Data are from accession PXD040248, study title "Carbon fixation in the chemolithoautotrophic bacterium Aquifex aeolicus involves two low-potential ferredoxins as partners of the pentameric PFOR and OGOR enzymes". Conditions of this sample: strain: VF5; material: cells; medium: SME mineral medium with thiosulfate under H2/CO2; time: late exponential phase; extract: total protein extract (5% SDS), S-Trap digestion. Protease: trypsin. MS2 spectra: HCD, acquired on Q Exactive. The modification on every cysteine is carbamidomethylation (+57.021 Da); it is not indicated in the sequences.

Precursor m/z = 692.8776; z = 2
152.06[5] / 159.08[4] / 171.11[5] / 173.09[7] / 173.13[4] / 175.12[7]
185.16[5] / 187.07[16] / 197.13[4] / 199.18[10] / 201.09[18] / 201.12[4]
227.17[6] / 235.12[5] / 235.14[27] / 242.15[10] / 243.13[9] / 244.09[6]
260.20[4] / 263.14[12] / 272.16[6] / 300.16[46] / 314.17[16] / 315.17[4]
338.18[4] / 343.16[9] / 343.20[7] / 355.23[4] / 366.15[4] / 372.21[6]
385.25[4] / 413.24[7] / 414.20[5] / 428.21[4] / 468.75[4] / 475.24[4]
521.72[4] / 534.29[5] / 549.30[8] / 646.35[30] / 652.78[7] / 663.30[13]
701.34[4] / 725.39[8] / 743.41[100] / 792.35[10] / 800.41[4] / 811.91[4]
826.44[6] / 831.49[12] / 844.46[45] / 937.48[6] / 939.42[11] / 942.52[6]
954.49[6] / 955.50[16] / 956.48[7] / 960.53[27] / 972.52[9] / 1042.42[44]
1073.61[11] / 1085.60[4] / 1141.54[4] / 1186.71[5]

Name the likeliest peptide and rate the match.
GEILQTPPPFSAK, probability 0.99

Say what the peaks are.
549.30 y5; 646.35 y6; 743.41 y7; 372.21 y7 2+; 844.46 y8; 972.52 y9; 1085.60 y10; 187.07 b2; 300.16 b3; 413.24 b4; 201.12 y2-NH3; 315.17 y6-NH3 2+; 725.39 y7-H2O; 826.44 y8-H2O; 955.50 y9-NH3; 534.29 y10-H2O 2+; 159.08 a2; 272.16 a3; 385.25 a4; 199.18 internal-IL-CO; 227.17 internal-IL; 242.15 internal-LQ; 243.13 internal-EI; 343.20 internal-LQT; 355.23 internal-ILQ

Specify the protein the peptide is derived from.
tRNA pseudouridine synthase B (truB, O66922), residues 107 to 119.

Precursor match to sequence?
Since the calculated m/z is 692.8772, the error works out to +0.6 ppm.